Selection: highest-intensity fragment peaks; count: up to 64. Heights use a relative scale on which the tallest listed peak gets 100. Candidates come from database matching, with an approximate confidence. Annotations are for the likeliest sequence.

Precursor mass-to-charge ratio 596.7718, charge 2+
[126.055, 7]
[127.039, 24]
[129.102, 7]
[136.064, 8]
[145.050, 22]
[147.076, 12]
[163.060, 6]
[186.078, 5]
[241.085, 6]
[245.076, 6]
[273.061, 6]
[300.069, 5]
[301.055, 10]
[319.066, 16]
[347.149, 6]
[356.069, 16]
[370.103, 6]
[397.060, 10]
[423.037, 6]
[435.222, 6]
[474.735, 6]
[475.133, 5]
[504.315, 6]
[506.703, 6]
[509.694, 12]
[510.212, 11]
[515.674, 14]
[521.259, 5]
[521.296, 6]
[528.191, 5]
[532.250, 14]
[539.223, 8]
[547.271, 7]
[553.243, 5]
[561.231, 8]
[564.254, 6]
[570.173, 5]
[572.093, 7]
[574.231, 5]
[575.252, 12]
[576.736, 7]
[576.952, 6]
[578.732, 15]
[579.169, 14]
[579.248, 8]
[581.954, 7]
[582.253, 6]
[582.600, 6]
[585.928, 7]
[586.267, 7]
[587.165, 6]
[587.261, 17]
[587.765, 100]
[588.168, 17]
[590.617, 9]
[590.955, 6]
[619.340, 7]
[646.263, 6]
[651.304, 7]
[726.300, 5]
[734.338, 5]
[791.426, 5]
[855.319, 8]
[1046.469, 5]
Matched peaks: y1 (147.08), y4 (504.32), y5 (619.34), y8++ (474.74), y9++ (532.25), b2 (245.08), b4 (475.13), b9 (1046.47), precursor-H2O++ (587.77)
Candidates: {"EDDDVDTKKQ": "99%"}
Bond coverage: 6 of 9
Residues whose order the peaks leave open: T7-K9

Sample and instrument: Sample species: Homo sapiens. Experimental condition: strain: A375; material: melanoma cells; genotype: wild type; extract: MHC class I immunopeptides (mild acid elution); method: Orbitrap Astral, data dependent acquisition. The peptides went into the measurement without being digested by a protease. Precursors were fragmented using HCD.